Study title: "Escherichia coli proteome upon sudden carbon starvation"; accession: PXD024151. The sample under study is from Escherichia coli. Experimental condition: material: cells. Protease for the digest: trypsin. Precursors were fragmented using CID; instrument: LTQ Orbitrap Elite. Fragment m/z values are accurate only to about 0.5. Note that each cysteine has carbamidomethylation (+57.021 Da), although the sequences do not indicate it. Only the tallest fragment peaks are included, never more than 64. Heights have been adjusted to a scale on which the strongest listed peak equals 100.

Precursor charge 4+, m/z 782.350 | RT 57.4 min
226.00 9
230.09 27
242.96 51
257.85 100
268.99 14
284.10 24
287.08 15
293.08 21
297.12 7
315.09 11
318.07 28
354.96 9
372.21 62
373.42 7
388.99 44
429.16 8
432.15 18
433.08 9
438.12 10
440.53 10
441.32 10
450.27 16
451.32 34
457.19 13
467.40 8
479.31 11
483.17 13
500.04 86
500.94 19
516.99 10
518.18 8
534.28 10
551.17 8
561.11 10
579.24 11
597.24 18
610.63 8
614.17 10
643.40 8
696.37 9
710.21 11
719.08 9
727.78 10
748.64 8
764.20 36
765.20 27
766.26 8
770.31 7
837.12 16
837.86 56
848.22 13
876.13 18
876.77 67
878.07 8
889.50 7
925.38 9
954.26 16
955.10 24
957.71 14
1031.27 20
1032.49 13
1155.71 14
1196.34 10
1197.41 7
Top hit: AWNQPGNNGQDRDPWGSSKPGGNSEGN(+0.98)GNK [very low, 15%]; AWNQPGNN(+0.98)GQDRDPWGSSKPGGNSEGNGNK [very low, 15%]
Assigned peaks (top candidate):
- 230.09: a2
- 242.96: y2-18
- 257.85: b2
- 318.07: y3
- 354.96: b3-17
- 372.21: b3
- 483.17: b4-17
- 500.04: b4
- 500.94: b4 isotope
- 579.24: b5-18
- 597.24: b5
- 837.86: y17^2+
- 876.77: y26^3+
- 1031.27: y11